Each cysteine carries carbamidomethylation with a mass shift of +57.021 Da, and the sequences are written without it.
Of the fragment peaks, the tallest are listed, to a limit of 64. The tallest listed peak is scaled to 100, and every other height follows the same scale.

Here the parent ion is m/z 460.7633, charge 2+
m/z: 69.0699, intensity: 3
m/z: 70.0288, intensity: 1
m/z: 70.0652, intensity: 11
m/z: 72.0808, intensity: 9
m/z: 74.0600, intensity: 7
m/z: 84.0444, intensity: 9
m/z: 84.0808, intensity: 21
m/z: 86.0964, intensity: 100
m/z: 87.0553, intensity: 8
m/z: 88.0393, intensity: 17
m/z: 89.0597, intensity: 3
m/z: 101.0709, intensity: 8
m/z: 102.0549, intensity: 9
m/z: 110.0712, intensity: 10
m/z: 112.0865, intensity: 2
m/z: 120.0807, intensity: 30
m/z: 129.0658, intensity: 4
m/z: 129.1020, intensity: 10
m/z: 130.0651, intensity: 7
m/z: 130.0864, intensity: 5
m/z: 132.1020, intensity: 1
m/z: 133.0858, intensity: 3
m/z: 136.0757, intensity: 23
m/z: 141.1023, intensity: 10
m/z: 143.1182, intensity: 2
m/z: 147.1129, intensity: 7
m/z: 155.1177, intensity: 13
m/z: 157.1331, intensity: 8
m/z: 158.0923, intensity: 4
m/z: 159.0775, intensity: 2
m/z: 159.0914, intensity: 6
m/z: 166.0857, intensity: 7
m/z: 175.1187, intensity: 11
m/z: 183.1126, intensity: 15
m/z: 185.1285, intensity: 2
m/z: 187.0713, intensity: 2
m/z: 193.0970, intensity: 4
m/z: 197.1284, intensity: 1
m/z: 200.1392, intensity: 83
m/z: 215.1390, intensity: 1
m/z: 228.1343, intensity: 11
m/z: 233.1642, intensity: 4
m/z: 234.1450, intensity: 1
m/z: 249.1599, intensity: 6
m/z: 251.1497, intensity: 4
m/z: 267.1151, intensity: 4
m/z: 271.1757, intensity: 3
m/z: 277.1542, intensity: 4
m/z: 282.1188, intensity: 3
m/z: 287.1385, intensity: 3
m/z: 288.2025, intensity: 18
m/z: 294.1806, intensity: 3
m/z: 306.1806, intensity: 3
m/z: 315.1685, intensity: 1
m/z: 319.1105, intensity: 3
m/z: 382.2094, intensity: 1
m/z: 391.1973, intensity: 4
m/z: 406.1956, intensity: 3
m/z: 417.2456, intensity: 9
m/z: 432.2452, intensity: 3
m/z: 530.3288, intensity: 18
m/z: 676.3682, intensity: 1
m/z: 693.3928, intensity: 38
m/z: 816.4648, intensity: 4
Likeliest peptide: NIYLELR (prob. 99%)
Modifications: none
Chemical formula: C42H69N11O12
Monoisotopic mass: 919.5127 Da
Taxon: Helicobacter pylori
Observed mass: 919.512 Da
Order not shown by the fragments: N1-I2
Peak labels: 86.0964 = immonium L/I, 200.1392 = a2, 693.3928 = y5, 136.0757 = immonium Y, 530.3288 = y4, 288.2025 = y2, 228.1343 = b2, 175.1187 = y1, 84.0444 = immonium E-H2O, 417.2456 = y3, 102.0549 = immonium E, 87.0553 = a1, 249.1599 = int IY-CO, 158.0923 = y1-NH3, 391.1973 = b3, 277.1542 = int IY, 406.1956 = int YLE, 271.1757 = y2-NH3, 112.0865 = immonium R-NH3, 676.3682 = y5-NH3

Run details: Sample details: organism: Helicobacter pylori. Enzymatic digestion was performed using trypsin.